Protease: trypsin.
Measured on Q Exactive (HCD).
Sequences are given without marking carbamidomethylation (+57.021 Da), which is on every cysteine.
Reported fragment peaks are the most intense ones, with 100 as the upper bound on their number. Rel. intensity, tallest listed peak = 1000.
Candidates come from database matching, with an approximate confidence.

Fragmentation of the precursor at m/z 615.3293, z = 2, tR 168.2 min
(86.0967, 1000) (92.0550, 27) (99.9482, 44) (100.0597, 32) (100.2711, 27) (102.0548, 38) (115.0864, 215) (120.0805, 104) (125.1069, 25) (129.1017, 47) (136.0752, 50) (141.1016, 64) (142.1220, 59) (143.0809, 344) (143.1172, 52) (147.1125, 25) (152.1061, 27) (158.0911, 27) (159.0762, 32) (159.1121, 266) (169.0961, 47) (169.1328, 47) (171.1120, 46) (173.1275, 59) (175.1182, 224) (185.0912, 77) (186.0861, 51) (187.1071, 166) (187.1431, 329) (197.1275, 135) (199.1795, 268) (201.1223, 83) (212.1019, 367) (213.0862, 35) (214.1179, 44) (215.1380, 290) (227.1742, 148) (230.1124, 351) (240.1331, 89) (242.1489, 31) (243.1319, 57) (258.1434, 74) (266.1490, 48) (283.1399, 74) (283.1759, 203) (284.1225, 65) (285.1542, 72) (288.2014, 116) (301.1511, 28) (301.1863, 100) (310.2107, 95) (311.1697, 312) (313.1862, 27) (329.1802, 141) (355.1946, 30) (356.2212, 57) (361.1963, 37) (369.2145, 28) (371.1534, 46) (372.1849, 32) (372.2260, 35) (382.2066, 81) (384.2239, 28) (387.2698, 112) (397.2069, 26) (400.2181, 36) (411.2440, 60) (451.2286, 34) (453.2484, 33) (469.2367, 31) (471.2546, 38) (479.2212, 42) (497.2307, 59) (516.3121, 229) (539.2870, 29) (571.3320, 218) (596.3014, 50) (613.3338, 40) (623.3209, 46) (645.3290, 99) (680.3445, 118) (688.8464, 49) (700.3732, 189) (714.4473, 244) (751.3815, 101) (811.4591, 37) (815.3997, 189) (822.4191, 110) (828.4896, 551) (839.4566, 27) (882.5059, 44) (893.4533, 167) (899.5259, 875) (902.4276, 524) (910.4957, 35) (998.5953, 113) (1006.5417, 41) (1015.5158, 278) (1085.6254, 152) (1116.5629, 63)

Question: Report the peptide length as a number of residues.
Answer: 10 residues long.

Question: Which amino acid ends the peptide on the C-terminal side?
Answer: Arginine, symbol R.

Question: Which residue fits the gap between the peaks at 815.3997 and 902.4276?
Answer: Here the gap is 87.0279, a match for serine (S) with its residue mass of 87.0320.

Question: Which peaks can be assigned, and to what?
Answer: imm L/I (86.0967), imm E (102.0548), y1-NH3 (158.0911), y1 (175.1182), a2 (187.1431), b2-H2O (197.1275), b2 (215.1380), b3-H2O (310.2107), y2 (361.1963), y4 (571.3320), y5 (700.3732), y6 (815.3997), y7 (902.4276), y8 (1015.5158), y9 (1116.5629)

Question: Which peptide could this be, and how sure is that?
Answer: LTISDEPIWR (confidence 99%)
Probable co-eluting peptide: AASVANVVEVLR, charge 2, m/z 614.36; its peaks: b2 (143.0809), b3 (230.1124), y2 (288.2014), b4 (329.1802), y3 (387.2698), b5 (400.2181), y4 (516.3121), y6 (714.4473), y7 (828.4896), y8 (899.5259), y9 (998.5953), y10 (1085.6254)